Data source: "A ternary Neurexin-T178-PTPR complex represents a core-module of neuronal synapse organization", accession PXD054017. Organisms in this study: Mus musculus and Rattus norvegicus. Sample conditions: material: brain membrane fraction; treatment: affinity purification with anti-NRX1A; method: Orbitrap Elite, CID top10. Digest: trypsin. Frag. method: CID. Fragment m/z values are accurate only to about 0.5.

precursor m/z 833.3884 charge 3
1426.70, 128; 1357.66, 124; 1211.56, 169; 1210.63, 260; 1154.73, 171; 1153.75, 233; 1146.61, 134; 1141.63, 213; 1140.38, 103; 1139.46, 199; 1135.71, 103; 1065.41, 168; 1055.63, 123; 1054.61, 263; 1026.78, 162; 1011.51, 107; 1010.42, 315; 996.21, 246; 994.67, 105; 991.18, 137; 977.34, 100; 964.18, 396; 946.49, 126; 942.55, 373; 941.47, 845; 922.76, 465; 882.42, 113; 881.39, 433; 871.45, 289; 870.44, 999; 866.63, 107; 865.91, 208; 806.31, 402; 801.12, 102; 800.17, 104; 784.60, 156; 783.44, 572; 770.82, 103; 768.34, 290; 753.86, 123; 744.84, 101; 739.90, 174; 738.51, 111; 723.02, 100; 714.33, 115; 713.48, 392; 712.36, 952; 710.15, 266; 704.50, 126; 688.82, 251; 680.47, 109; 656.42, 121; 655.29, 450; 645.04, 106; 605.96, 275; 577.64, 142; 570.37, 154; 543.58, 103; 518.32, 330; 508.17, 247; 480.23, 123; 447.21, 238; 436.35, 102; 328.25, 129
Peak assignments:
mz,ion
447.21,y(4)
518.32,y(5) +A
712.36,y(7) +GH
783.44,y(8) +A
870.44,y(9) +S
941.47,y(10) +A
1054.61,y(11) +L
1141.63,y(12) +S
645.04,y(13)++ +F
680.47,y(14)++ +A
744.84,y(15)++ +E
865.91,y(17)++ +LE
996.21,y(19)++ +M(+15.99)L
508.17,b(4)
768.34,b(6) +M(+15.99)L
881.39,b(7) +L
1010.42,b(8) +E
1139.46,b(9) +E
570.37,b(9)++
1210.63,b(10) +A
605.96,b(10)++
1357.66,b(11) +F
723.02,b(12)++ +S
991.18,b(18)++
1026.78,b(19)++ +A
1153.75,b(22)-H2O++
480.23,a(4)
328.25,b(5)++ or y(6)++
655.29,b(5) or y(6)
922.76,y(18)++ or b(17)++
713.48,y(7) isotope
784.60,y(8) isotope
871.45,y(9) isotope
882.42,b(7) isotope
942.55,y(10) isotope
1011.51,b(8) isotope
1055.63,y(11) isotope
1140.38,b(9) isotope
1211.56,b(10) isotope
Best match: (-17.03)-QQMHM(+15.99)LLEEAFSLASAGHAGQSR (95%)
Modified residues: cyclisation to pyroglutamate on the N-terminus and oxidation on M5; Share of listed intensity explained: 74%; Backbone bonds with an ion: 14 of 22